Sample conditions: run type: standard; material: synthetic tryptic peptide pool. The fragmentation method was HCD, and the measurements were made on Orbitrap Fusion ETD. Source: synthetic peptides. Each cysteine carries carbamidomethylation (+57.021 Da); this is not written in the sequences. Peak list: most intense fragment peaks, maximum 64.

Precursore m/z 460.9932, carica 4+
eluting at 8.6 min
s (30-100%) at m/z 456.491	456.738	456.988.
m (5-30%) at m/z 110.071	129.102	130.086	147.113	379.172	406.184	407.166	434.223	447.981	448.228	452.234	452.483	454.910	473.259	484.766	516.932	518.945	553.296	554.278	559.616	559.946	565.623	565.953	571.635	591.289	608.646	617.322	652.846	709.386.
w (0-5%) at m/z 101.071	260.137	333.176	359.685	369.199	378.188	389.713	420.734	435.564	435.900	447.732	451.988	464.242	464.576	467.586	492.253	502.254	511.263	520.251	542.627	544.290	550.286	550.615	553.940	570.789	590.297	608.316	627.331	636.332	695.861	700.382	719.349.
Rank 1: QSAHLAQHQRIHTGEK (prob. 99%)
Modified residues: none; Calculated mass: 1839.9452 Da; Cleavages seen: 12 of 15; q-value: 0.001; Precursor neutral mass: 1839.944 Da; Stretches of unproven order: R10-H12, G14-E15
Ion assignments: 147.113 y1, 333.176 y3, 434.223 y4, 420.734 y7++, 484.766 y8++, 553.296 y9++, 369.199 y9+++, 617.322 y10++, 652.846 y11++, 435.564 y11+++, 709.386 y12++, 473.259 y12+++, 518.945 y13+++, 542.627 y14+++, 571.635 y15+++, 608.316 b6, 565.623 b15+++, 129.102 y1-H2O, 130.086 y1-NH3, 544.290 y9-H2O++, 700.382 y12-H2O++, 406.184 b4-H2O, 407.166 b4-NH3, 520.251 b5-NH3, 260.137 b5-H2O++, 590.297 b6-H2O, 591.289 b6-NH3, 719.349 b7-NH3, 359.685 b7-H2O++, 570.789 b10-NH3++, 627.331 b11-NH3++, 695.861 b12-NH3++, 101.071 a1, 456.491 precursor-H2O++++, 456.738 precursor-NH3++++, 550.286 QHQR internal, 110.071 H immonium, 435.900 y11+++ isotope, 456.988 precursor-NH3++++ isotope, 565.953 b15+++ isotope